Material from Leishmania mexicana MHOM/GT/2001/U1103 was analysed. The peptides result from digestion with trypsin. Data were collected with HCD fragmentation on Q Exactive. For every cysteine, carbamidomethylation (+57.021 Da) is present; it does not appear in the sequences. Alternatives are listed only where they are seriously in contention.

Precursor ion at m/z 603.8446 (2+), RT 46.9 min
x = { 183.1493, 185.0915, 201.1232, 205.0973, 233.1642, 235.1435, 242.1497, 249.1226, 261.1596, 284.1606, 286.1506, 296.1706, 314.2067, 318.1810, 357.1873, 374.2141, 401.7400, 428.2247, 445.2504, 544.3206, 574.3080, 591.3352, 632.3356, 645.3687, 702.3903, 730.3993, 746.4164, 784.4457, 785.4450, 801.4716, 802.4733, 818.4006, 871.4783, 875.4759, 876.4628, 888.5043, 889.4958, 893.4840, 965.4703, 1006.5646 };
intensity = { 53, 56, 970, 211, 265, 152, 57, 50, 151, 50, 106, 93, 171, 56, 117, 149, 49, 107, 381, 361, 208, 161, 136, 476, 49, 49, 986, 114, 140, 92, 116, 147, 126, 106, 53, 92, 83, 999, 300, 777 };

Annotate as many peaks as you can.
374.2141 y3 +AQR | 445.2504 y4 +A | 544.3206 y5 +V | 645.3687 y6 +T | 746.4164 y7 +T | 893.4840 y8 +F | 1006.5646 y9 +L | 201.1232 b2 +TV | 314.2067 b3 +L | 286.1506 y2-NH3 | 357.1873 y3-NH3 | 428.2247 y4-NH3 | 875.4759 y8-H2O | 876.4628 y8-NH3 | 233.1642 LF-CO internal | 242.1497 VAA internal | 249.1226 FT internal | 261.1596 LF internal

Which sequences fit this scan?
TVLFTTVAAQR
Confidence: high
Lower-ranked matches: none

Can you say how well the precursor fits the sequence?
The expected m/z is 603.8457, making the error -1.8 ppm.